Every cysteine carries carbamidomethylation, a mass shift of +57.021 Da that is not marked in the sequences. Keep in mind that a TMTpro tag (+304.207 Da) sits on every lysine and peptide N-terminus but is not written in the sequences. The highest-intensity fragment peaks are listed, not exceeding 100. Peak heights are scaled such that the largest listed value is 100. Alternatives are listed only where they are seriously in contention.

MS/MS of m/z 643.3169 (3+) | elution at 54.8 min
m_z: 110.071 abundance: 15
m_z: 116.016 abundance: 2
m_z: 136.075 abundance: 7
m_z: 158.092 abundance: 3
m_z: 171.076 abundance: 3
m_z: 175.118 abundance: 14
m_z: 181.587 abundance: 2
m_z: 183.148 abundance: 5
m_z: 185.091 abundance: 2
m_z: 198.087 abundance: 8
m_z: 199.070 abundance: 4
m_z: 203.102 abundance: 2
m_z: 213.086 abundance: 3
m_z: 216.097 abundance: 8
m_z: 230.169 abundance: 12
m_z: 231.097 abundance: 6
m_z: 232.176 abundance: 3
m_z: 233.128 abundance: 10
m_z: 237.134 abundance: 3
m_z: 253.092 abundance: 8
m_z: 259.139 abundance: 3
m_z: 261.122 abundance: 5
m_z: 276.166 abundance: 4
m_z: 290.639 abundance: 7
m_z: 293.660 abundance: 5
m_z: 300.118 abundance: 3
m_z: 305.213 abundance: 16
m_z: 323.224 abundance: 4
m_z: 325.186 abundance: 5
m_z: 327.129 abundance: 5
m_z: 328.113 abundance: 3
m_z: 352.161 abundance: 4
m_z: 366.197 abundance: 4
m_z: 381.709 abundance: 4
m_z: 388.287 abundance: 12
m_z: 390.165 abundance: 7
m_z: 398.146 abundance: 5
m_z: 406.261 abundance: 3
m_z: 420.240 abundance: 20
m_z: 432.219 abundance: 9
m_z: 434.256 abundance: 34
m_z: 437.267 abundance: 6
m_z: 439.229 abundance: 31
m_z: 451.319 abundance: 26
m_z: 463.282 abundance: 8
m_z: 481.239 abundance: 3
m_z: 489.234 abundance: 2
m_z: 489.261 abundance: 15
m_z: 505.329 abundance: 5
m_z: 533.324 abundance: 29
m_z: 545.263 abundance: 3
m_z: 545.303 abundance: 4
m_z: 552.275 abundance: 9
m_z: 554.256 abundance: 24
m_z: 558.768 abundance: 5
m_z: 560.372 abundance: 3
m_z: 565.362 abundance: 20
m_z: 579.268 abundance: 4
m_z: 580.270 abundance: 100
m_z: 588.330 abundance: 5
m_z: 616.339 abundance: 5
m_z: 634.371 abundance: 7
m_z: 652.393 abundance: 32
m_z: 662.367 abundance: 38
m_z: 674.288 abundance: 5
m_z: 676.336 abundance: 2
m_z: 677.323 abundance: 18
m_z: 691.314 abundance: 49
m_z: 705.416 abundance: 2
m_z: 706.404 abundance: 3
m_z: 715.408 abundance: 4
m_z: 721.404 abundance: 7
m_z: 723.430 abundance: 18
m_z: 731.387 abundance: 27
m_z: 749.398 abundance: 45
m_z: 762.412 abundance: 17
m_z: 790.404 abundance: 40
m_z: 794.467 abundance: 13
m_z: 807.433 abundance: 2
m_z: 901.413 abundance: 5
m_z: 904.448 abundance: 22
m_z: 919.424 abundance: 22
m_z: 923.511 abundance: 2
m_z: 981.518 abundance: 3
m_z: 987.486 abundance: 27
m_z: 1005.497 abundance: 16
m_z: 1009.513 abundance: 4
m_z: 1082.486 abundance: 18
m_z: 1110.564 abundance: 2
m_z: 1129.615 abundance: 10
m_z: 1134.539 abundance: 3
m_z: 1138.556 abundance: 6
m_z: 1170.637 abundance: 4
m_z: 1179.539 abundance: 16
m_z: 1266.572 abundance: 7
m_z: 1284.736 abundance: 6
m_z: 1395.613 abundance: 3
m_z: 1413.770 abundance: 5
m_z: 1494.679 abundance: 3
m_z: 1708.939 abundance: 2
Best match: EVESPYEVHDYTR
Match confidence: almost certain
Modifications: only the fixed ones
Precursor error: +0.2 ppm
Bonds covered: 12 of 12
Neutral mass: 1926.929 Da
Annotation: H immonium at 110.071, Y immonium at 136.075, y1-NH3 at 158.092, y1 at 175.118, y2-NH3 at 259.139, y2 at 276.166, intact tag at 305.213, internal VHD at 352.161, internal PYE at 390.165, a1 at 406.261, b1 at 434.256, y3 at 439.229, internal PYEV at 489.234, a2 at 505.329, b2 at 533.324, y4 at 554.256, a3 at 634.371, b3 at 662.367, y5-NH3 at 674.288, y5 at 691.314, a4 at 721.404, b4-H2O at 731.387, b4 at 749.398, y7-H2O at 901.413, y7 at 919.424, a6 at 981.518, b6 at 1009.513, y8 at 1082.486, a7 at 1110.564, b7 at 1138.556, y9 at 1179.539, y10 at 1266.572, y11 at 1395.613, y12 at 1494.679
Another precursor seems to contribute: DCPLNTEAASNK, charge 3, m/z 643.34; its peaks: y1 at 451.319, y2 at 565.362, b2 at 580.270, y3 at 652.393, b3 at 677.323, y4 at 723.430, b4 at 790.404, y5 at 794.467, b5 at 904.448, y6 at 923.511, b6 at 1005.497, b7 at 1134.539

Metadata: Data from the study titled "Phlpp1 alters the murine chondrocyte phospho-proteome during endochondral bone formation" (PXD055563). Organism: Mus musculus. The study asks whether the phosphatases Phlpp1 and Phlpp2 regulate endochondral ossification and how their loss changes chondrocyte signaling. Chondrocytes from wild type, Phlpp1-/-, Phlpp2-/- and Phlpp1/2 double knockout mice were profiled by TMTpro-multiplexed total and phospho-proteomics, alongside transcriptomics. Cell lysis in SDS/TEAB, S-trap trypsin digestion, TMTpro labelling, basic pH fractionation into 12 concatenated fractions; part analysed as total proteome, rest Fe-NTA phosphopeptide enriched; nanoLC C18 120 min gradient, Orbitrap Eclipse DDA. Conditions of this sample: material: chondrocytes; extract: total protein (unenriched); fraction: 09. Proteins were cut into peptides with trypsin.